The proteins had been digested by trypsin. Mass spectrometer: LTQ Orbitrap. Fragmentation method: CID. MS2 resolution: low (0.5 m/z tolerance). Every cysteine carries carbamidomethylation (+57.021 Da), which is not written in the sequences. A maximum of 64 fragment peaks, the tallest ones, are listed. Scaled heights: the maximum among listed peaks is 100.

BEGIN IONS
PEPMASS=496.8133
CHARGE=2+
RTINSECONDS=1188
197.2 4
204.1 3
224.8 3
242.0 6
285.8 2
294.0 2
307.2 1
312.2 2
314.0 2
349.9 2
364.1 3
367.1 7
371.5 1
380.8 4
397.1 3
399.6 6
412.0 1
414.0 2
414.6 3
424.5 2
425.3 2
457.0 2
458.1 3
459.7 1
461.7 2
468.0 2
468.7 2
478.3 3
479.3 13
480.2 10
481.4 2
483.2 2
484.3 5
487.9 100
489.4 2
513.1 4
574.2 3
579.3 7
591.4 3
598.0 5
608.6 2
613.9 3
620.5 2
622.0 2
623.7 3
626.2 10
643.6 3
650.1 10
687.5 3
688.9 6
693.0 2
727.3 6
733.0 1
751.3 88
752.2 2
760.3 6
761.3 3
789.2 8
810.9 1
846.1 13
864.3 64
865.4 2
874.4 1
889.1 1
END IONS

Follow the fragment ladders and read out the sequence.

The neutral mass of the precursor (m/z 496.8133, 2+) is 991.612 Da.

Start at 19.018 (water plus a proton) and follow the y series from the C-terminus:
y2 204.1: +185.1 = possibly A + N, or G + K/Q
y3 367.1: +163.0 = Y
y5 579.3: +212.2 = possibly D + P, or L/I + V
y6 650.1: +70.8 = A
y7 751.3: +101.2 = T
y8 864.3: +113.0 = L/I
How far from the last y ion to MH+? 128.3 = K/Q

Reading the b ions from the N-terminus, with a proton (1.007) as the start:
b2 242.0: +241.0 = possibly K/Q + L/I
b4 414.0: +172.0 = possibly A + T, or D + G
b5 513.1: +99.1 = V
b6 626.2: +113.1 = L/I
b7 789.2: +163.0 = Y
Last b ion to whole peptide (MH+, less water): 185.4 = possibly A + N, or G + K/Q

Result: (K/Q)LTAVLY<gap 185.1>, incomplete where a mass is shown. L stands for leucine or isoleucine, which have the same mass.

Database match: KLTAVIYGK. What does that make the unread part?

- GK: calculated 185.116, observed 185.1
The peptide's calculated mass is 991.607 Da.

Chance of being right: 0.99
Annotated peaks: 204.1 [y2], 367.1 [y3], 579.3 [y5], 650.1 [y6], 751.3 [y7], 864.3 [y8], 242.0 [b2], 414.0 [b4], 513.1 [b5], 626.2 [b6], 789.2 [b7], 397.1 [b4-NH3], 487.9 [prec-H2O++], 752.2 [y7 13C], 865.4 [y8 13C]